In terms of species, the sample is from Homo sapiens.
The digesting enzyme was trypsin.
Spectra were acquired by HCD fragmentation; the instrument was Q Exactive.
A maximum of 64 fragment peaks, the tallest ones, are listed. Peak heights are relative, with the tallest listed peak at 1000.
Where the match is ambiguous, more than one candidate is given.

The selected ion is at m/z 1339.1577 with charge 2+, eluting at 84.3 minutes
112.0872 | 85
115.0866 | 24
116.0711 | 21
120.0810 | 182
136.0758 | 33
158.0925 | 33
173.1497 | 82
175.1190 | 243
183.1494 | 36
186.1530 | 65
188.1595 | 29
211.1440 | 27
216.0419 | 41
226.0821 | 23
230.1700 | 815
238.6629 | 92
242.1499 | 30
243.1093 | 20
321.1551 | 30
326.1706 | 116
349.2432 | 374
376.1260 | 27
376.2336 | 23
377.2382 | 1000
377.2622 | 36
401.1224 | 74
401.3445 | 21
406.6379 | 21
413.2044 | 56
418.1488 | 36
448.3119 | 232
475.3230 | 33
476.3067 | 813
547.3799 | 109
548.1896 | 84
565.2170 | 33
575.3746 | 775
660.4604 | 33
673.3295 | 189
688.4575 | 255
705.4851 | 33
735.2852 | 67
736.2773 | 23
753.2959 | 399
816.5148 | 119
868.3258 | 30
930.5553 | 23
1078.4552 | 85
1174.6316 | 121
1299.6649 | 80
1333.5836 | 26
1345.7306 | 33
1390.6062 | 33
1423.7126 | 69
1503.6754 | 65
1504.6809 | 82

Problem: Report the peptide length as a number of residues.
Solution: 21 residues.

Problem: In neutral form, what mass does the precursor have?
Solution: It is 2676.301 Da, since (m/z − 1.00728) × 2 gives that value.

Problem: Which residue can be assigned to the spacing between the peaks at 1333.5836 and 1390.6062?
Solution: Between the peaks lies a gap of 57.0226, matching glycine (G), for which the residue mass is 57.0215.

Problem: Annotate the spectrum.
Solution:
| m/z | ion |
|---|---|
| 112.0872 | R-NH3 immonium |
| 120.0810 | F immonium |
| 136.0758 | Y immonium |
| 158.0925 | y1-NH3 |
| 175.1190 | y1 |
| 183.1494 | int PL-CO |
| 211.1440 | int PL |
| 216.0419 | Y(ph) immonium |
| 230.1700 | intact tag |
| 242.1499 | int IQ |
| 243.1093 | int QN |
| 326.1706 | int PLD |
| 349.2432 | a1 |
| 377.2382 | b1 |
| 401.1224 | y2-NH3 |
| 413.2044 | int SPLD |
| 418.1488 | y2 |
| 448.3119 | a2 |
| 476.3067 | b2 |
| 547.3799 | a3 |
| 548.1896 | y3-NH3 |
| 565.2170 | y3 |
| 575.3746 | b3 |
| 660.4604 | a4 |
| 688.4575 | b4 |
| 735.2852 | y5-H2O |
| 736.2773 | y5-NH3 |
| 753.2959 | y5 |
| 816.5148 | b5 |
| 868.3258 | y6 |
| 930.5553 | b6 |
| 1078.4552 | y8 |
| 1174.6316 | b8 |
| 1333.5836 | y11 |
| 1390.6062 | y12 |
| 1503.6754 | y13 |
| 1504.6809 | y13 13C |

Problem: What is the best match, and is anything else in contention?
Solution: (tmt)-FVVIQNEDLGPASPLDSTFY(ph)R
Assignment confidence: very strong

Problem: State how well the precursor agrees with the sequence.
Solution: -1.2 ppm, based on a calculated m/z of 1339.1592.

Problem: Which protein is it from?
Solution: Receptor tyrosine-protein kinase erbB-2 (ERBB2, P04626), residues 986 to 1006.